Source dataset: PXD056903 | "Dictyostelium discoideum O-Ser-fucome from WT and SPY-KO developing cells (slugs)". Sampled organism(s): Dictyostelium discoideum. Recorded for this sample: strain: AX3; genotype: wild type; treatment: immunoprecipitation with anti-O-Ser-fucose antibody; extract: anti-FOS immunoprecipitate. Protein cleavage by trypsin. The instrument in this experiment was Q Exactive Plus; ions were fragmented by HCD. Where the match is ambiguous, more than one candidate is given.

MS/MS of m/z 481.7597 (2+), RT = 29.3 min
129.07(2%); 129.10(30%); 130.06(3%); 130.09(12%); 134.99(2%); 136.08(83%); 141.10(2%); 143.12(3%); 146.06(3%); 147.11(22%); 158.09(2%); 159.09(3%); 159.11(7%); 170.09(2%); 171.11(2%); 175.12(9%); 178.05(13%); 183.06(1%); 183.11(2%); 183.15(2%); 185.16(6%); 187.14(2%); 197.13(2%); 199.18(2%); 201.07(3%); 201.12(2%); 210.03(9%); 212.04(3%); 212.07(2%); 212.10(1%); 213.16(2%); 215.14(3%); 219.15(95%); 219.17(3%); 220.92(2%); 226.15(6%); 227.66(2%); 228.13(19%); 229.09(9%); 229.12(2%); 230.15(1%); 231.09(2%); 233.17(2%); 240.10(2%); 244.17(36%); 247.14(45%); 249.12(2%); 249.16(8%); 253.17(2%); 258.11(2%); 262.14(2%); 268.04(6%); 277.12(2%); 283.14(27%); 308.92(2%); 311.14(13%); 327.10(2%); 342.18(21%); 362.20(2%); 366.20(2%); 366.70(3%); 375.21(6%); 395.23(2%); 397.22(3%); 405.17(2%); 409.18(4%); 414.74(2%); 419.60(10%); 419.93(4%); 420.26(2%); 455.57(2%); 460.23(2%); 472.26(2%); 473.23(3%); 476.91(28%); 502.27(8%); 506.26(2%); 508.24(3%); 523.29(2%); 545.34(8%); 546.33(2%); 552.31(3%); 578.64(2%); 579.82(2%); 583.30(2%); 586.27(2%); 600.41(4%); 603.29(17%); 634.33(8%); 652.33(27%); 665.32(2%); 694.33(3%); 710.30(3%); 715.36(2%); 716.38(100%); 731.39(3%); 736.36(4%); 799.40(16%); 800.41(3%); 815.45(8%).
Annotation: 147.11 (y1), 244.17 (y2), 375.21 (y3), 603.29 (y5), 716.38 (y6), 815.45 (y7), 247.14 (b2), 129.10 (y1-H2O), 130.09 (y1-NH3), 226.15 (y2-H2O), 586.27 (y5-NH3), 219.15 (a2), 342.18 (int. INN)
Proposed sequence: FVINNMPK
Chance of being right: 0.99
Other possibilities: -
PTMs: none; Calculated mass: 961.5055 Da; Mass error: -0.7 ppm; Intensity explained: 46%; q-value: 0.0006; From protein: Drebrin-like protein (abpE-1, Q557J6); Taxon: Dictyostelium discoideum; Precursor neutral mass: 961.505 Da